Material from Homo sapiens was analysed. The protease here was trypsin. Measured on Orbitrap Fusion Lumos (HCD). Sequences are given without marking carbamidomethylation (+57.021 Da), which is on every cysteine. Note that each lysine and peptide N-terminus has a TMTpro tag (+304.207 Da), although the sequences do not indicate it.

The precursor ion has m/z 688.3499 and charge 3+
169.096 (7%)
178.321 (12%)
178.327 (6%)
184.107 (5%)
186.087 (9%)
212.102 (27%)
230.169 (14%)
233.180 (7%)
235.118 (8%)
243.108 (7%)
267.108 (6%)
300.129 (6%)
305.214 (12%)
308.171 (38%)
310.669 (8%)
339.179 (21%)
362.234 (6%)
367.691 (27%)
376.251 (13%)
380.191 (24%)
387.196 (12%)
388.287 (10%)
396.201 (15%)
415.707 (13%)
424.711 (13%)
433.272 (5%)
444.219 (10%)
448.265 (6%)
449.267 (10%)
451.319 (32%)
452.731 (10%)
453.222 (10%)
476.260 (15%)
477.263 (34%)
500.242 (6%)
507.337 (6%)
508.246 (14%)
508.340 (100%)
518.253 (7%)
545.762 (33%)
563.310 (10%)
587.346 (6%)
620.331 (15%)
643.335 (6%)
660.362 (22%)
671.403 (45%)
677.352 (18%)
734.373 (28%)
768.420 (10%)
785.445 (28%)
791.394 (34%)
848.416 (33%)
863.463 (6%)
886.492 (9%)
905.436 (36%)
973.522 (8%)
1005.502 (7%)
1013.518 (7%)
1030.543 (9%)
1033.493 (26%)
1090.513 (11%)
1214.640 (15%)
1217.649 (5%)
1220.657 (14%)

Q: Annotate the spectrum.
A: 186.087 internal-GQ, 243.108 internal-GGQ, 300.129 internal-GGGQ, 305.214 intact tag, 362.234 b1, 449.267 b2, 451.319 y1, 508.340 y2, 563.310 b4, 620.331 b5, 671.403 y3, 677.352 b6, 734.373 b7, 768.420 y4-NH3, 785.445 y4, 791.394 b8, 848.416 b9, 886.492 y5, 905.436 b10, 973.522 y6, 1005.502 a11, 1013.518 y7-NH3, 1030.543 y7, 1033.493 b11, 1090.513 b12

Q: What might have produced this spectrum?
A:
- GSGGGGGGGGQGSTNYGK, probability 99%

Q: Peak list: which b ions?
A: b1, b2, b4, b5, b6, b7, b8, b9, b10, b11 and b12.

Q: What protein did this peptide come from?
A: Isoform 3 of Heterogeneous nuclear ribonucleoprotein A/B (HNRNPAB, Q99729-3), residues 254 to 271.